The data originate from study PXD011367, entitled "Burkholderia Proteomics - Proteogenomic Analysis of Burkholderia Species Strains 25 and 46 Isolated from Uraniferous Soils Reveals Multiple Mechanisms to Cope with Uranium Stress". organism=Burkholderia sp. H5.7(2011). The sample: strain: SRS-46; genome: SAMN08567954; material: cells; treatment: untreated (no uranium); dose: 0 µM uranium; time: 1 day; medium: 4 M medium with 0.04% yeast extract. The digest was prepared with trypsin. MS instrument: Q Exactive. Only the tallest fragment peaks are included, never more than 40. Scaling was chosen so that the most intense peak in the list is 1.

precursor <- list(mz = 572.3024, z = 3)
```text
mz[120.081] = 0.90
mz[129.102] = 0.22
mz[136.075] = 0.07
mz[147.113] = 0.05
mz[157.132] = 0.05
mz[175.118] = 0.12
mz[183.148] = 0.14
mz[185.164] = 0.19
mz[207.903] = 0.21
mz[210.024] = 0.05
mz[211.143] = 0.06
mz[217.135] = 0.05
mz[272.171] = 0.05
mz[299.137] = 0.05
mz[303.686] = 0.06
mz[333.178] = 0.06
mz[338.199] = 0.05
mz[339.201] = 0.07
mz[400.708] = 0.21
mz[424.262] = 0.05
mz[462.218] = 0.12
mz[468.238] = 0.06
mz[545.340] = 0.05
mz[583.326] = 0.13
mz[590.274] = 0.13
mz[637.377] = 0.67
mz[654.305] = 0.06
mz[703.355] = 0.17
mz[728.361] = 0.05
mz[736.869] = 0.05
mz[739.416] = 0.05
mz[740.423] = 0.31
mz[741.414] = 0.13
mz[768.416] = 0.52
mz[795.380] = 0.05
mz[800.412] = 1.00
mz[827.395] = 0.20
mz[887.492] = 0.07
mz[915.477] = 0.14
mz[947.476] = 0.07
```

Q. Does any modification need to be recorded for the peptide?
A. Negative.

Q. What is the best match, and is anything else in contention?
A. GRPIVNMFPLQEGEK
Confidence: 0.99

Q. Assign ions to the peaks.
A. 147.113 y1, 333.178 y3, 462.218 y4, 590.274 y5, 703.355 y6, 800.412 y7, 400.708 y7^2, 947.476 y8, 424.262 b4, 637.377 b6, 768.416 b7, 915.477 b8, 129.102 y1-H2O, 740.423 a7, 887.492 a8, 183.148 internal PI-CO, 211.143 internal PI, 339.201 internal PLQ, 654.305 internal PLQEGE, 120.081 imm(F)

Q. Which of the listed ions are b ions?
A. b4, b6, b7 and b8.

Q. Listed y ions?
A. y1, y3, y4, y5, y6, y7 and y8.

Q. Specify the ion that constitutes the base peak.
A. m/z 800.412 represents y7, namely the last 7 residues (PLQEGEK), charge 1+.